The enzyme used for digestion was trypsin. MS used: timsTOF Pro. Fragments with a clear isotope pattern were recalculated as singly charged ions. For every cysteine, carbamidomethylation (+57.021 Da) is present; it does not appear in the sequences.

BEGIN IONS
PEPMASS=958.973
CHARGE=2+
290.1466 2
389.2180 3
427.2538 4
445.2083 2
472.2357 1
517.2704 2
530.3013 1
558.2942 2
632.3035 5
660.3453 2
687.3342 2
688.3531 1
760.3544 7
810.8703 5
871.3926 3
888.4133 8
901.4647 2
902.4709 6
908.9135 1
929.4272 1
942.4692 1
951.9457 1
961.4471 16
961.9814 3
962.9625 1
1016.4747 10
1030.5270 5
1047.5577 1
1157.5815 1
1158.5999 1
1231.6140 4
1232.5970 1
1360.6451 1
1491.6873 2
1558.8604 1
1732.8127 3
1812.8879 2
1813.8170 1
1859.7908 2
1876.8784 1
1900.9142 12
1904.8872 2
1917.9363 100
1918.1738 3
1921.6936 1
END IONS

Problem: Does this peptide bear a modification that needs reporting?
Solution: Reportable modification: yes; hydroxyisobutyrylation on K7.

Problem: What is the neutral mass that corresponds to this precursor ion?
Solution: It is 1915.931 Da, since (m/z − 1.00728) × 2 gives that value.

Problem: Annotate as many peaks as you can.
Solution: 1016.4747 = y8+, 888.4133 = y7+, 760.3544 = y6+, 632.3035 = y5+, 427.2538 = b4+, 1732.8127 = y13+, 389.2180 = y3+, 871.3926 = y7-NH3+, 901.4647 = b7+, 558.2942 = b5+, 687.3342 = b6+, 290.1466 = y2+, 517.2704 = y4+, 1157.5815 = b9+, 472.2357 = internal-EK(+86.04)Q, 530.3013 = a5+

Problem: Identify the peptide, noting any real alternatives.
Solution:
1) ALIEMEK(+86.04)QQQDQVDR, fairly confident, 90%

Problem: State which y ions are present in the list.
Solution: y2, y3, y4, y5, y6, y7, y8 and y13.

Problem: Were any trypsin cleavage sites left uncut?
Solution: Missed sites: 0.